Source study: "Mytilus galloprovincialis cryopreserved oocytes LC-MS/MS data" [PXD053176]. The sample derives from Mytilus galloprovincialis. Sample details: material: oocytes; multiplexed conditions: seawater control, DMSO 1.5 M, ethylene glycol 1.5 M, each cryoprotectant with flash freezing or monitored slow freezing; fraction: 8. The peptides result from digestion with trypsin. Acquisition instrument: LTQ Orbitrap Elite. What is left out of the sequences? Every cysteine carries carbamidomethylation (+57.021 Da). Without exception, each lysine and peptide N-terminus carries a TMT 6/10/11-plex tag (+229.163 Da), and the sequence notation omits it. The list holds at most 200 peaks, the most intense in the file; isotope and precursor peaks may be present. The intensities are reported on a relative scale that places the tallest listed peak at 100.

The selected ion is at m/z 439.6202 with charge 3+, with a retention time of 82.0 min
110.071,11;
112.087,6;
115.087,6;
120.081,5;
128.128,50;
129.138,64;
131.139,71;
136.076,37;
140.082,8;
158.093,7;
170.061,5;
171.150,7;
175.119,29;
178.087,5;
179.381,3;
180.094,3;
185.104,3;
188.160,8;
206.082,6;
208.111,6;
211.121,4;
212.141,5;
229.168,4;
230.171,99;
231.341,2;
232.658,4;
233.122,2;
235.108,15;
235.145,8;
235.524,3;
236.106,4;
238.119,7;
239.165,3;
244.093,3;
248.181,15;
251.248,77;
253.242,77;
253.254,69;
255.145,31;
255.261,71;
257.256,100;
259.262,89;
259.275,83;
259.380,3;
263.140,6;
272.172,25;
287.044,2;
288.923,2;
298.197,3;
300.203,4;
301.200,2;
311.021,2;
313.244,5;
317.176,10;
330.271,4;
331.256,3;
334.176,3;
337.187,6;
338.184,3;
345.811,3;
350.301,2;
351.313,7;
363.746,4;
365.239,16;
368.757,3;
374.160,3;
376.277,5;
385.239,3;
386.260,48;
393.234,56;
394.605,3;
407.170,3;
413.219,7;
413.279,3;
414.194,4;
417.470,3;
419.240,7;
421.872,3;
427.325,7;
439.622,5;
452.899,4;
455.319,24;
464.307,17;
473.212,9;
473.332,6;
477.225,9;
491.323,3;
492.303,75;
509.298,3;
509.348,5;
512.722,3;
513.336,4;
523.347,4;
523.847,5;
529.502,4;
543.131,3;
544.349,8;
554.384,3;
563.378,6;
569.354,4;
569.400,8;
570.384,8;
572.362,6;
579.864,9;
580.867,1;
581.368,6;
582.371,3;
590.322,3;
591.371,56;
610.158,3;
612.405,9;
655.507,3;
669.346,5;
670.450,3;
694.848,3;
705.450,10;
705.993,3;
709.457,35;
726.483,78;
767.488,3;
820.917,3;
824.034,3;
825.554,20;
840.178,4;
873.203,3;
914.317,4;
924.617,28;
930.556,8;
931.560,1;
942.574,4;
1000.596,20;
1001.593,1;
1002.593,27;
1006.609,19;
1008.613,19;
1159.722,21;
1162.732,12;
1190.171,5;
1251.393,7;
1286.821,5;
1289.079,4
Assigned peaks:
175.119  y1 +R
272.172  y2 +P
726.483  y4 +PK
363.746  y4++
825.554  y5 +V
413.279  y5++
924.617  y6 +V
393.234  b1 +Y
492.303  b2 +V
591.371  b3 +V
523.347  b5++ +PK
158.093  y1-NH3
255.145  y2-NH3
612.405  y3-NH3
709.457  y4-NH3
365.239  a1
464.307  a2
563.378  a3
439.622  p+++
554.384  int VPK
112.087  Imm-R-NH3
136.076  Imm-Y
230.171  cleaved tag
128.128  reporter
129.138  reporter
131.139  reporter
Interpretation: YVVPKPR - 0.98
Modified residues: only the fixed ones | Chemical formula: C57[13C]8H107N13[15N]2O13 | Precursor mass error: +0.4 ppm | Intensity explained: 40% | Bond coverage: 5 of 6 | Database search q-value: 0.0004 | From protein: Solute carrier family 25 (Mitochondrial phosphate transporter), member 3 (MGAL_10B006256, A0A8B6FIW7) | Position in protein: 274-280 | Protein's organism: Mytilus galloprovincialis | Residues whose order the peaks leave open: P4-K5